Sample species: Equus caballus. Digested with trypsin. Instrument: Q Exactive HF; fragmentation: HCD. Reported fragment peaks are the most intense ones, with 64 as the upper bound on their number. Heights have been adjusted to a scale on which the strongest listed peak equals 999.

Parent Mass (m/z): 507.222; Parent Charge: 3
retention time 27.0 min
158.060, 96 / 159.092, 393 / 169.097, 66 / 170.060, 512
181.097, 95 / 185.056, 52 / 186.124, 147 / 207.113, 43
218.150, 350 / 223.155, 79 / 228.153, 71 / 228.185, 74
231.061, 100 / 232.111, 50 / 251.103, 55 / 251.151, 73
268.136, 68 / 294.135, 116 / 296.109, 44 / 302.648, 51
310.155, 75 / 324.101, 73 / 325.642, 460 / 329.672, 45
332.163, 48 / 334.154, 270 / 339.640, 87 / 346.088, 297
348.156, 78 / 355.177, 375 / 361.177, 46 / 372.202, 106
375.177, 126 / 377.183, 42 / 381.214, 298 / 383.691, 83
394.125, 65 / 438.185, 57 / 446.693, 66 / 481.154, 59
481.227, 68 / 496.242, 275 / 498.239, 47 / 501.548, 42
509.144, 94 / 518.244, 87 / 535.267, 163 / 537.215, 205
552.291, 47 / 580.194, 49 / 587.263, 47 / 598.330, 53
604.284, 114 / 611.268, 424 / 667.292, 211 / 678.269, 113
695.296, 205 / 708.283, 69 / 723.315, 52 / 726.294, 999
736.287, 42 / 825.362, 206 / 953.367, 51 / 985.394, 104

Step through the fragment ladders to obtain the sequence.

A neutral mass of 1518.644 Da follows from the precursor at m/z 507.222 with charge 3+.

y fragments, read from the C-terminus, starting with one water and one proton (19.018):
y2 218.150: +199.132 = maybe A + K; order not shown
y3 381.214: +163.064 = Y
y4 496.242: +115.028 = D
y5 611.268: +115.026 = D
y6 726.294: +115.026 = D
y7 825.362: +99.068 = V
y8 985.394: +160.032 = C(+57.02)
Remainder from the last y ion to MH+: 534.26 = an unassigned stretch

From the N-terminus, the b series, with one proton (1.007) as its origin:
b? 372.202: +371.195 = an unassigned stretch
b? 535.267: +163.065 = Y
b? 695.296: +160.029 = C(+57.02)

These steps get as far as [371.195]YC[Carbamidomethyl]VDDDY[199.132], leaving the gaps open.

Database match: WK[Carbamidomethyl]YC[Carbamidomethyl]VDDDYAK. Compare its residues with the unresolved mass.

WK[Carbamidomethyl] weighs 371.196, for the gap of 371.195.
AK weighs 199.132, for the gap of 199.132.
Calculated mass 1518.645 Da; observed 1518.644 Da.

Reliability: good, 90%
Matched peaks: y6 = 726.294; y5 = 611.268; imm(W) = 159.092; b2-NH3 = 355.177; y2 = 218.150; y3 = 381.214; internal DDD = 346.088; y4 = 496.242; y10²⁺ = 667.292; y7 = 825.362; b4 = 695.296; b3 = 535.267; b4-NH3 = 678.269; b2 = 372.202; y8 = 985.394; internal DD = 231.061; b4-NH3²⁺ = 339.640; b3-NH3 = 518.244; b4²⁺ = 348.156; internal YC[Carbamidomethyl] = 324.101; y6-H2O = 708.283; b3²⁺ = 268.136; b6-NH3²⁺ = 446.693; internal DDY = 394.125; internal YC[Carbamidomethyl]-CO = 296.109; parent-NH3³⁺ = 501.548